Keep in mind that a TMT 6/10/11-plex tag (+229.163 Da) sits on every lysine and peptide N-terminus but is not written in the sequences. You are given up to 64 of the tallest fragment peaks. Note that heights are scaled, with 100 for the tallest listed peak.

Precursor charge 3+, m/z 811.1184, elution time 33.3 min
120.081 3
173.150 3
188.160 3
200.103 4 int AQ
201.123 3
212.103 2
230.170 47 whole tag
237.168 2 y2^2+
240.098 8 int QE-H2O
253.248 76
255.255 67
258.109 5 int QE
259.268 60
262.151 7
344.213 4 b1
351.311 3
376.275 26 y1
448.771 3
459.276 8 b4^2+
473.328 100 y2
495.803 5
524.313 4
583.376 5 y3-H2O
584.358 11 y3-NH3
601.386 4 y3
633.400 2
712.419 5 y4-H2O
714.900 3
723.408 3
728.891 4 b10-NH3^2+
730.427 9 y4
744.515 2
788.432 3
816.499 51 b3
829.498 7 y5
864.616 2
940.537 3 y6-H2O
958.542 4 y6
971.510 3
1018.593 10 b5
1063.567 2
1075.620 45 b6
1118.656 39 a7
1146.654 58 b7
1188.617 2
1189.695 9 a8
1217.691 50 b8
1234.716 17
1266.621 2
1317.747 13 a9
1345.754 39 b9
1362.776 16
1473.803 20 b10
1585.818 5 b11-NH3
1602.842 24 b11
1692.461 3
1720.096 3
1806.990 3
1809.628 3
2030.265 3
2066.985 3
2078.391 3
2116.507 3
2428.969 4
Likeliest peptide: NKDTTGAAQQEVEQPK
How sure: firm, 99%
Elemental formula: C95[13C]12H178N25[15N]3O35 | Precursor mass error: +0.4 ppm | Matched intensity: 66% | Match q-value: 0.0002 | Order not fixed by the main ion series: K2-D3

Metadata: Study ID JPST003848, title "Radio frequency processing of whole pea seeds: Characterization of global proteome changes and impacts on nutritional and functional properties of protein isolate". Sample: Lathyrus oleraceus subsp. oleraceus. Recorded for this sample: material: seed protein isolate. The protein sample was treated with trypsin for digestion. Measured on Q Exactive.